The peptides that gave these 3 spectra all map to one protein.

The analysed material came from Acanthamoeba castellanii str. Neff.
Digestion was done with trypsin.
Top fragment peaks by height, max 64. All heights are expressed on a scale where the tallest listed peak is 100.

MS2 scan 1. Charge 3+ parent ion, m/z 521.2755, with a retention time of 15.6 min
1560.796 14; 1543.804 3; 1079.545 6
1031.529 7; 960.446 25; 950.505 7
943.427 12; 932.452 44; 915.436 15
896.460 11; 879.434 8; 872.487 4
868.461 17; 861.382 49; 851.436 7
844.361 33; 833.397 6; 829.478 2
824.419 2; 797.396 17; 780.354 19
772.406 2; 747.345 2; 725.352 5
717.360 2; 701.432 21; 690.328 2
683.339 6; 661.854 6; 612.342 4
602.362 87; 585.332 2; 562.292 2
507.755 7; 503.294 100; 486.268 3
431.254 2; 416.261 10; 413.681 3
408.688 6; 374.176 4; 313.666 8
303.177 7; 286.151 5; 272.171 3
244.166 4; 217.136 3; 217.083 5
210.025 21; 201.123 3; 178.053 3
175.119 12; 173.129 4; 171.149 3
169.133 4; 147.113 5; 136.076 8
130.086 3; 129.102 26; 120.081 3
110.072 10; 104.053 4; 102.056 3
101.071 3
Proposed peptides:
1) KREEM[Oxidation]GNVVSLQR	0.99
Peak labels:
1560.796 14 "unassigned"; 1543.804 3 "unassigned"; 1079.545 6 "unassigned"
1031.529 7 "unassigned"; 960.446 25 "unassigned"; 950.505 7 "unassigned"
943.427 12 "b8-NH3"; 932.452 44 "unassigned"; 915.436 15 "unassigned"
896.460 11 "b8-CH4SO"; 879.434 8 "unassigned"; 872.487 4 "y8"
868.461 17 "unassigned"; 861.382 49 "b7"; 851.436 7 "unassigned"
844.361 33 "b7-NH3"; 833.397 6 "a7"; 829.478 2 "unassigned"
824.419 2 "unassigned"; 797.396 17 "unassigned"; 780.354 19 "unassigned"
772.406 2 "unassigned"; 747.345 2 "b6"; 725.352 5 "unassigned"
717.360 2 "y12^2"; 701.432 21 "y6"; 690.328 2 "b5"
683.339 6 "unassigned"; 661.854 6 "unassigned"; 612.342 4 "unassigned"
602.362 87 "y5"; 585.332 2 "y5-NH3"; 562.292 2 "unassigned"
507.755 7 "unassigned"; 503.294 100 "y4"; 486.268 3 "y4-NH3"
431.254 2 "unassigned"; 416.261 10 "y3"; 413.681 3 "unassigned"
408.688 6 "unassigned"; 374.176 4 "b6^2"; 313.666 8 "unassigned"
303.177 7 "y2"; 286.151 5 "y2-NH3"; 272.171 3 "unassigned"
244.166 4 "unassigned"; 217.136 3 "unassigned"; 217.083 5 "unassigned"
210.025 21 "unassigned"; 201.123 3 "SL internal"; 178.053 3 "unassigned"
175.119 12 "y1"; 173.129 4 "SL-CO internal"; 171.149 3 "unassigned"
169.133 4 "unassigned"; 147.113 5 "unassigned"; 136.076 8 "unassigned"
130.086 3 "unassigned"; 129.102 26 "unassigned"; 120.081 3 "unassigned"
110.072 10 "unassigned"; 104.053 4 "imm. M"; 102.056 3 "imm. E"
101.071 3 "imm. Q"

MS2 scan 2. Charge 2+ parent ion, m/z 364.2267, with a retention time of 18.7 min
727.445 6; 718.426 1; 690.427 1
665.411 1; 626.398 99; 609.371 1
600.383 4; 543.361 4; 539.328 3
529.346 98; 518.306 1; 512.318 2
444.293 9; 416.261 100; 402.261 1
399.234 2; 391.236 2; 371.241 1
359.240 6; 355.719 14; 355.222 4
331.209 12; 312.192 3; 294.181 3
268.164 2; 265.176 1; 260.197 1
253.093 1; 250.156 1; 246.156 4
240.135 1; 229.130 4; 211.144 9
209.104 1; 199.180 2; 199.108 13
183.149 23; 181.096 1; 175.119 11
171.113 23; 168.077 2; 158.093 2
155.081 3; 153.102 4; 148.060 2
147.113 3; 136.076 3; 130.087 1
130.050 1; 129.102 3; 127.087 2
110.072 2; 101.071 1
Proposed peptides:
1) TPLGIAR	0.99
Peak labels:
727.445 6 "precursor"; 718.426 1 "unassigned"; 690.427 1 "unassigned"
665.411 1 "unassigned"; 626.398 99 "y6"; 609.371 1 "y6-NH3"
600.383 4 "unassigned"; 543.361 4 "unassigned"; 539.328 3 "unassigned"
529.346 98 "y5"; 518.306 1 "unassigned"; 512.318 2 "y5-NH3"
444.293 9 "unassigned"; 416.261 100 "y4"; 402.261 1 "unassigned"
399.234 2 "y4-NH3"; 391.236 2 "unassigned"; 371.241 1 "unassigned"
359.240 6 "y3"; 355.719 14 "unassigned"; 355.222 4 "precursor-H2O^2"
331.209 12 "unassigned"; 312.192 3 "b3"; 294.181 3 "b3-H2O"
268.164 2 "PLG internal"; 265.176 1 "y5^2"; 260.197 1 "unassigned"
253.093 1 "unassigned"; 250.156 1 "unassigned"; 246.156 4 "y2"
240.135 1 "unassigned"; 229.130 4 "y2-NH3"; 211.144 9 "PL internal"
209.104 1 "unassigned"; 199.180 2 "unassigned"; 199.108 13 "b2"
183.149 23 "PL-CO internal"; 181.096 1 "b2-H2O"; 175.119 11 "y1"
171.113 23 "a2"; 168.077 2 "unassigned"; 158.093 2 "y1-NH3"
155.081 3 "unassigned"; 153.102 4 "unassigned"; 148.060 2 "unassigned"
147.113 3 "unassigned"; 136.076 3 "unassigned"; 130.087 1 "unassigned"
130.050 1 "unassigned"; 129.102 3 "unassigned"; 127.087 2 "unassigned"
110.072 2 "unassigned"; 101.071 1 "unassigned"

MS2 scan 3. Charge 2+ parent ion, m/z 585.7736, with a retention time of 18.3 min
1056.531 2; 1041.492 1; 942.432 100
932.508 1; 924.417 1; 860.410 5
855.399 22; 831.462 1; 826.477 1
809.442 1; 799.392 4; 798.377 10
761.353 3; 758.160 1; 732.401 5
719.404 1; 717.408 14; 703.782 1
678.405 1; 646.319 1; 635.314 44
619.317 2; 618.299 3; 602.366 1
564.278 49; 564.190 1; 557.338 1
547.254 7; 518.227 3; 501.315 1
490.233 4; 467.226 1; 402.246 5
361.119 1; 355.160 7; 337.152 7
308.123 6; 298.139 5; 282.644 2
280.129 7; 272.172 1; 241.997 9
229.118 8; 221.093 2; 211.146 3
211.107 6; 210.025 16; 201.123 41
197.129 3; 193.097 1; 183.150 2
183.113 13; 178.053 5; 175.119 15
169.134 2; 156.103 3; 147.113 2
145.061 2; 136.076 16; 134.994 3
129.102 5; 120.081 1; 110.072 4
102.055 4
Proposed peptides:
1) EVSGYAPYER	0.99
Peak labels:
1056.531 2 "unassigned"; 1041.492 1 "y9"; 942.432 100 "y8"
932.508 1 "unassigned"; 924.417 1 "y8-H2O"; 860.410 5 "unassigned"
855.399 22 "y7"; 831.462 1 "unassigned"; 826.477 1 "unassigned"
809.442 1 "unassigned"; 799.392 4 "unassigned"; 798.377 10 "y6"
761.353 3 "unassigned"; 758.160 1 "unassigned"; 732.401 5 "unassigned"
719.404 1 "unassigned"; 717.408 14 "unassigned"; 703.782 1 "unassigned"
678.405 1 "unassigned"; 646.319 1 "unassigned"; 635.314 44 "y5"
619.317 2 "unassigned"; 618.299 3 "unassigned"; 602.366 1 "unassigned"
564.278 49 "y4"; 564.190 1 "unassigned"; 557.338 1 "unassigned"
547.254 7 "y4-NH3"; 518.227 3 "b5-H2O"; 501.315 1 "unassigned"
490.233 4 "unassigned"; 467.226 1 "y3"; 402.246 5 "unassigned"
361.119 1 "unassigned"; 355.160 7 "b4-H2O"; 337.152 7 "unassigned"
308.123 6 "SGY internal"; 298.139 5 "b3-H2O"; 282.644 2 "unassigned"
280.129 7 "unassigned"; 272.172 1 "unassigned"; 241.997 9 "unassigned"
229.118 8 "b2"; 221.093 2 "GY internal"; 211.146 3 "unassigned"
211.107 6 "b2-H2O"; 210.025 16 "unassigned"; 201.123 41 "a2"
197.129 3 "unassigned"; 193.097 1 "GY-CO internal"; 183.150 2 "unassigned"
183.113 13 "unassigned"; 178.053 5 "unassigned"; 175.119 15 "y1"
169.134 2 "unassigned"; 156.103 3 "unassigned"; 147.113 2 "unassigned"
145.061 2 "SG internal"; 136.076 16 "imm. Y"; 134.994 3 "unassigned"
129.102 5 "unassigned"; 120.081 1 "unassigned"; 110.072 4 "unassigned"
102.055 4 "a1"

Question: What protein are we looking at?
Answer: 60S ribosomal protein L36 (ACA1_088670, L8GUM9).

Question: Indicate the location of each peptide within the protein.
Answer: TPLGIAR (45-51), EVSGYAPYER (87-96), KREEMGNVVSLQR (127-139).

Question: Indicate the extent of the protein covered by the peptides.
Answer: 30 of 153 residues (20%).